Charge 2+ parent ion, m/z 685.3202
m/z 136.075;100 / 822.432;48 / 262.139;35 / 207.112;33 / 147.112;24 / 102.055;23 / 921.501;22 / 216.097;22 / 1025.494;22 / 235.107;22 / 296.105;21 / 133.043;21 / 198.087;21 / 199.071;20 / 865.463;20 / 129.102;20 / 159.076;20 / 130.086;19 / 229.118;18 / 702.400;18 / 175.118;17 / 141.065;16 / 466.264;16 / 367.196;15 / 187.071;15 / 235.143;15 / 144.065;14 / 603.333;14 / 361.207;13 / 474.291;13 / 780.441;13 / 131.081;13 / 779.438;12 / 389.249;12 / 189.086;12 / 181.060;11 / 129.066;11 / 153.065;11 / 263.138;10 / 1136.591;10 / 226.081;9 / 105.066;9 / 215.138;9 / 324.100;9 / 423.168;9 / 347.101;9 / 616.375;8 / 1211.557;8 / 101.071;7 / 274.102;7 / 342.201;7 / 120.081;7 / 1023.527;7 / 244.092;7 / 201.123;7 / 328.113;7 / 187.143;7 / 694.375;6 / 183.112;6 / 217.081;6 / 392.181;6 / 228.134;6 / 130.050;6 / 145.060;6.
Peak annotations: 147.112: y1 | 262.139: y2 | 361.207: y3 | 474.291: y4 | 603.333: y5 | 702.400: y6 | 865.463: y7 | 1025.494: y8 | 1211.557: y10 | 159.076: b2 | 216.097: b3 | 129.102: y1-H2O | 130.086: y1-NH3 | 141.065: b2-H2O | 198.087: b3-H2O | 131.081: a2 | 274.102: SGE internal | 342.201: VEL internal | 347.101: GEC(cam) internal | 392.181: YVE internal | 423.168: C(cam)YV internal | 102.055: imm(E) | 133.043: imm(C(cam)) | 136.075: imm(Y)
Top hit: ASGEC(cam)YVELVDK
Assignment confidence: near certain, 99%
Calculated mass: 1368.6231 Da; Error: +2.0 ppm; Matched intensity: 49%; Backbone bonds with an ion: 10 of 11; Measured neutral mass: 1368.626 Da
Probable co-eluting peptide: YASQVGALDVGYK (2+, m/z 685.85): 235.107: b2 | 367.196: y3 | 466.264: y4 | 694.375: y6 | 822.432: y8 | 921.501: y9 | 1136.591: y11

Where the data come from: The sample comes from Brugia malayi. Conditions of this sample: material: microfilariae; time: microfilariae; treatment: PNGase F deglycosylation in 18O water; extract: total tryptic peptides (no enrichment). The enzyme used for digestion was trypsin. For these measurements the instrument was Q Exactive and fragmentation was done by HCD.